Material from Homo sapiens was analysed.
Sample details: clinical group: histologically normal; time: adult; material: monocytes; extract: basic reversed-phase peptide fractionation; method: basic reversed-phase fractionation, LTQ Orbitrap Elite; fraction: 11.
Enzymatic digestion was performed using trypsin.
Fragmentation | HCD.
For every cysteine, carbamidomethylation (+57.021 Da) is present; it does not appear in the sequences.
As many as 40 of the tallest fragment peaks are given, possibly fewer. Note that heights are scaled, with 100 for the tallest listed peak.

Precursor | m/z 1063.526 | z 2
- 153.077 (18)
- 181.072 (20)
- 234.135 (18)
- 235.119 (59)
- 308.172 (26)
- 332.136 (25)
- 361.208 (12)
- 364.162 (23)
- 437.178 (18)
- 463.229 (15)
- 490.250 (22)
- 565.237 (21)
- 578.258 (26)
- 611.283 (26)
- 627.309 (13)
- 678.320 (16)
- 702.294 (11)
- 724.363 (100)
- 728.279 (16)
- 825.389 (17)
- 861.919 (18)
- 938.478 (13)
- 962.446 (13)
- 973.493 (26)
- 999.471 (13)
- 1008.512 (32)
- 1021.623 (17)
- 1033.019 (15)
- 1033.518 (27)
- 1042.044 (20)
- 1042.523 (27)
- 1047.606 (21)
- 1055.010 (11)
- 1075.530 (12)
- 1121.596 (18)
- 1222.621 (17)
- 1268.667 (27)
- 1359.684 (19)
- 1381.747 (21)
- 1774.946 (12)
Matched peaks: {"y3": 361.208, "y4": 490.250, "y5": 627.309, "y6": 724.363, "y9": 1008.512, "y10": 1121.596, "y11": 1268.667, "y12": 1381.747, "y17++": 973.493, "b1": 181.072, "b6-NH3": 728.279, "a1": 153.077, "parent-NH3++": 1055.010, "int PHE": 364.162, "int PDSH": 437.178, "int PHEV": 463.229, "int PDSHQ": 565.237, "int PHEVD": 578.258, "int PDSHQL": 678.320}
Peptide: (+43.01)-HPDSHQLFIGNLPHEVDK, secure, 99%
Cleavages seen: 9 of 17
Protein match: Ras GTPase-activating protein-binding protein 1 (G3BP1, Q13283)
Residues: 336-353
Taxon: Homo sapiens
Order not shown by the fragments: P2-Q6, G10-L12, V16-K18